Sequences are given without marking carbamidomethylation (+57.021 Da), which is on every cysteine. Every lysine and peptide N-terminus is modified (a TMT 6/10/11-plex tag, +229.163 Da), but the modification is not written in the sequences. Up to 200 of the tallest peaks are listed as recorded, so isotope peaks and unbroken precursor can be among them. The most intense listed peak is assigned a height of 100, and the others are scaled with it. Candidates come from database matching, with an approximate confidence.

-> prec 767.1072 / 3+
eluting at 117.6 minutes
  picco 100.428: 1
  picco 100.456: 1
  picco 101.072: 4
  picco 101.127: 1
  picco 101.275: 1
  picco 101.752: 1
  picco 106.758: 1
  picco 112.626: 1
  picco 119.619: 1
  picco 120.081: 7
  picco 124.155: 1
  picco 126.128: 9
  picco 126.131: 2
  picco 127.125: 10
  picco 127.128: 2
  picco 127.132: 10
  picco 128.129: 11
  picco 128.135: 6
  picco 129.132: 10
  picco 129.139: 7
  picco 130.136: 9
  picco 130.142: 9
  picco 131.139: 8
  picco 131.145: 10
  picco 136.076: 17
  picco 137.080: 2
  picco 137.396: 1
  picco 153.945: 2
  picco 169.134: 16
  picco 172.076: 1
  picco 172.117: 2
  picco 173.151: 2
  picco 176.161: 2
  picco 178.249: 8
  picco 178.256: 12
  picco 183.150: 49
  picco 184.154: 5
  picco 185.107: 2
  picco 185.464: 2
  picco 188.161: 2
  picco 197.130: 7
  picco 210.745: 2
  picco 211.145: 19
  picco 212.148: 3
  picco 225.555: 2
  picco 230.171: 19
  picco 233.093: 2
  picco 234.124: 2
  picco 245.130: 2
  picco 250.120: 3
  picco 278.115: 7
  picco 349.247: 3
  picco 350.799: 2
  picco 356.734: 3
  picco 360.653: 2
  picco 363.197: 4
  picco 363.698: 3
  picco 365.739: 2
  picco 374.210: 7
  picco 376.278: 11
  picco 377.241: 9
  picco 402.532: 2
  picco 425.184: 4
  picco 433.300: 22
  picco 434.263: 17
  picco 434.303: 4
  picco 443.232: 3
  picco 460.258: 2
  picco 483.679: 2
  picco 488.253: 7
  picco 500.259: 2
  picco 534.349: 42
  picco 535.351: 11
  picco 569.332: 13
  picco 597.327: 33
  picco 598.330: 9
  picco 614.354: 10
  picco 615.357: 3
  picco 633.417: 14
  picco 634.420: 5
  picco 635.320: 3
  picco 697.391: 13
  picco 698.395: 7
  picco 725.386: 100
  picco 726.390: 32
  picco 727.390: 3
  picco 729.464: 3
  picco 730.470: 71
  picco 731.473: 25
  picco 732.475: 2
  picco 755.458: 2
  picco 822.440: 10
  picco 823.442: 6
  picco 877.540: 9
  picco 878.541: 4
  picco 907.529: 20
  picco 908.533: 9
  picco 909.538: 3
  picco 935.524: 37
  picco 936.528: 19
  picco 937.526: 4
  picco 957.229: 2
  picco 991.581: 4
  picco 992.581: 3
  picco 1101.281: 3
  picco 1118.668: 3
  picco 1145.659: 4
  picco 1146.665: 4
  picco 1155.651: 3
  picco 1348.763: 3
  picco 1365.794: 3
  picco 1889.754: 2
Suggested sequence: FGYQPIPIYNFPVTGK
Confidence in the match: 99%
Not ruled out: none
PTMs: only the fixed ones; Molecular formula: C107[13C]8H169N21[15N]2O26; Theoretical neutral mass: 2298.2818 Da; Matched intensity: 88%; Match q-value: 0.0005; From protein: Uroporphyrinogen decarboxylase (URO-D) domain-containing protein (Dhaf_1897, B8FQP8); Location: 21-36; Species: Desulfitobacterium hafniense; Observed mass: 2298.300 Da; Stretches of unproven order: P7-I8
Interpreted peaks:
imm Q: 101.072
imm F: 120.081
reporter ion: 126.128
reporter ion: 126.131
reporter ion: 127.125
reporter ion: 127.128
reporter ion: 127.132
reporter ion: 128.129
reporter ion: 128.135
reporter ion: 129.132
reporter ion: 129.139
reporter ion: 130.136
reporter ion: 130.142
reporter ion: 131.139
reporter ion: 131.145
imm Y: 136.076
imm Y iso1: 137.080
int(PV-CO): 169.134
int(PI-CO): 183.150
int(PI-CO) iso1: 184.154
int(PV): 197.130
int(PI): 211.145
int(PI) iso1: 212.148
whole tag: 230.171
int(FP): 245.130
int(YN-CO): 250.120
int(YN): 278.115
a1: 349.247
y5-H2O++: 356.734
y5++: 365.739
int(PIY): 374.210
y1: 376.278
b1: 377.241
int(YNF): 425.184
y2: 433.300
b2: 434.263
y2 iso1: 434.303
int(PIYN): 488.253
y3: 534.349
y3 iso1: 535.351
a3: 569.332
b3: 597.327
b3 iso1: 598.330
y4: 633.417
y4 iso1: 634.420
int(PIYNF): 635.320
a4: 697.391
int(PIPIYN): 698.395
b4: 725.386
b4 iso1: 726.390
b4 iso2: 727.390
y5: 730.470
y5 iso1: 731.473
y5 iso2: 732.475
b5: 822.440
b5 iso1: 823.442
y6: 877.540
y6 iso1: 878.541
a6: 907.529
a6 iso1: 908.533
a6 iso2: 909.538
b6: 935.524
b6 iso1: 936.528
b6 iso2: 937.526
y7: 991.581
y7 iso1: 992.581
b8: 1145.659
b8 iso1: 1146.665

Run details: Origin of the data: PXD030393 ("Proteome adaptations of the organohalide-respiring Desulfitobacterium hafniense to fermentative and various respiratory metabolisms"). The analysed material came from Desulfitobacterium hafniense DCB-2. Sample conditions: strain: DCB-2; material: cells; extract: OFF-Gel peptide fraction; fraction: 12. Digest: trypsin. These are HCD spectra acquired on Orbitrap Fusion Lumos.